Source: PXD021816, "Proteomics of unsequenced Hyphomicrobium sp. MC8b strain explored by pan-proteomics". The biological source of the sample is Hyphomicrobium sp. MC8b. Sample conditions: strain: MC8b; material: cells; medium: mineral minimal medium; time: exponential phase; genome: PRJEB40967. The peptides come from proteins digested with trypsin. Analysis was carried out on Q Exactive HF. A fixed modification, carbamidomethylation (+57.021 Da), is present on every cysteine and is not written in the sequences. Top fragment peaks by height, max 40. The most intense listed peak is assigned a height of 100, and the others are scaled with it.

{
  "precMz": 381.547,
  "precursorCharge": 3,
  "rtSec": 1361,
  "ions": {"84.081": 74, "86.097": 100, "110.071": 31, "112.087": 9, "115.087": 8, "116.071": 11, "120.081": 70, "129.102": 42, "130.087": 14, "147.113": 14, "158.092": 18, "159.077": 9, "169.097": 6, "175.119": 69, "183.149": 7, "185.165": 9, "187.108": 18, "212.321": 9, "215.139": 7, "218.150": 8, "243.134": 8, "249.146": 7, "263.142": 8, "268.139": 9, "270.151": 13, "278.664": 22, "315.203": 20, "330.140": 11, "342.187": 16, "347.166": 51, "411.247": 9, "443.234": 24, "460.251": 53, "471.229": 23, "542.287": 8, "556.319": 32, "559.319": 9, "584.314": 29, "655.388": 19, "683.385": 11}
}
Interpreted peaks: y1 +R = 175.119; y3 +GD = 347.166; y4 +I = 460.251; y5 +V = 559.319; b3 +GQR = 342.187; b4 +E = 471.229; b5 +L = 584.314; b6 +V = 683.385; y3-NH3 = 330.140; y5-NH3 = 542.287; a2 = 158.092; a4 = 443.234; a5 = 556.319; a6 = 655.388; internal EL-CO = 215.139; internal EL = 243.134; Imm-L/I = 86.097; Imm-R-NH3 = 112.087
Putative IDs: {"GQRELVIGDR": "99%"}
Modifications: none
Formula: C47H83N17O16
Calculated monoisotopic mass: 1141.6204 Da
Bond coverage: 6 of 9
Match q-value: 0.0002
Stretches of unproven order: G1-R3, G8-D9